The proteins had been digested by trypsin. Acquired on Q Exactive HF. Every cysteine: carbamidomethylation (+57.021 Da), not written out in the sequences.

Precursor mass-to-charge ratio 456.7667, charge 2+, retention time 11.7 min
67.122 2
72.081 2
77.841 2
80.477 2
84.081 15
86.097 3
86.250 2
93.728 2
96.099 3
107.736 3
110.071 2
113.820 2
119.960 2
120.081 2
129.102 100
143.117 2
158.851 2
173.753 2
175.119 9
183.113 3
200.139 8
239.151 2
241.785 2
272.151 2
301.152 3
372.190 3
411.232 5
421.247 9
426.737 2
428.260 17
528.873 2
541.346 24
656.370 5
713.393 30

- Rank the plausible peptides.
  AKGDIPGVR (99%)

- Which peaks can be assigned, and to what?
  * 72.081 = imm V
* 84.081 = imm K-NH3
* 86.097 = imm L/I
* 175.119 = y1
* 183.113 = b2-NH3
* 200.139 = b2
* 239.151 = b3-H2O
* 301.152 = KGD internal
* 372.190 = b4
* 411.232 = y4-NH3
* 421.247 = y8^2
* 428.260 = y4
* 541.346 = y5
* 656.370 = y6
* 713.393 = y7